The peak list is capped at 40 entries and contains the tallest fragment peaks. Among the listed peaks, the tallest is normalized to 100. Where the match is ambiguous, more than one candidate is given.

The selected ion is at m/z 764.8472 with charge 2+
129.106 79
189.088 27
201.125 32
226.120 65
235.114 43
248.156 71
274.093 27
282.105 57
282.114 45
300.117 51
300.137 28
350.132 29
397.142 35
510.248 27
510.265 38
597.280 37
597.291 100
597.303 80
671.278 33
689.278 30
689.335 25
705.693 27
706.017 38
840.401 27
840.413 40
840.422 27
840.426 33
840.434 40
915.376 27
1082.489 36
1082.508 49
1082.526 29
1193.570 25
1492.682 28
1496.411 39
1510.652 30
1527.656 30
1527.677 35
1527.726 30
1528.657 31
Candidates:
1. DTTENQSGVSFDKT | fairly high
PTMs: none; Formula: C62H97N17O28; Theoretical neutral mass: 1527.6689 Da; Error: +7.2 ppm; Cleavages seen: 5 of 13; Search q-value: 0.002; Protein: Sodium/potassium-transporting ATPase subunit alpha-1 (ATP1A1, P05023); Residues: 401-414; Protein's organism: Homo sapiens
Assignments: 597.291 is y5 | 248.156 is y2 | 300.117 is b3-H2O | 1082.508 is y10 | 840.413 is y8 | 597.280 is y11-H2O++ | 671.278 is b6-H2O | 1528.657 is parent | 689.278 is b6 | 350.132 is internal-SFD | 510.248 is y4 | 189.088 is a2 | 915.376 is b9-NH3 | 1193.570 is y11-H2O

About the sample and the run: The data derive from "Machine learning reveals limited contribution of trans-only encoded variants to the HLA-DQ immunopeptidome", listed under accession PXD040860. The sample was prepared from Homo sapiens. Conditions of this sample: run type: fraction series; strain: IHW09031; material: HLA-homozygous B lymphoblastoid cells; medium: RPMI with 15% fetal bovine serum and sodium pyruvate; extract: HLA-DQ-bound peptides (SPVL3 antibody affinity eluate); fraction: RP-HPLC fraction 16. Measurement was carried out with no protease digestion. Instrument | TripleTOF 5600.